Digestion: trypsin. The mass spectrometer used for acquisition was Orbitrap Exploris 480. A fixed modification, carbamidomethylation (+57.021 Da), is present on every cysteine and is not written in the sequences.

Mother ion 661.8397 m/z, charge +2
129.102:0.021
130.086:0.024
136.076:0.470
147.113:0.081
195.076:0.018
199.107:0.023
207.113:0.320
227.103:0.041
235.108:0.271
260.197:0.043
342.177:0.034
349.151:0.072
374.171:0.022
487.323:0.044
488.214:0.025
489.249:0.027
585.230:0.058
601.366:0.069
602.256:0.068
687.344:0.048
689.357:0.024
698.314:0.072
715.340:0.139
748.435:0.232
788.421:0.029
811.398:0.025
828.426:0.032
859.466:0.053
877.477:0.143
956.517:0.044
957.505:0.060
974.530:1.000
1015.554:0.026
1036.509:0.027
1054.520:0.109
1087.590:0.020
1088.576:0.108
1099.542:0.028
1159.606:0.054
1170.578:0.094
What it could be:
- YANPEFNNLIK (very strong, 99%)
PTMs: none
Elemental formula: C61H91N15O18
Monoisotopic mass: 1321.6667 Da
Mass error: -1.4 ppm
Share of listed intensity explained: 84%
Cleavages seen: 9 of 10
Matched peaks: 129.102: y1-H2O, 130.086: y1-NH3, 136.076: Y immonium, 147.113: y1, 199.107: internal PE-CO, 207.113: a2, 227.103: internal PE, 235.108: b2, 260.197: y2, 342.177: internal NNL, 349.151: b3, 374.171: internal PEF, 487.323: y4, 488.214: internal NPEF, 601.366: y5, 602.256: internal PEFNN, 715.340: internal PEFNNL, 748.435: y6, 859.466: y7-H2O, 877.477: y7, 956.517: y8-H2O, 957.505: y8-NH3, 974.530: y8, 1088.576: y9, 1159.606: y10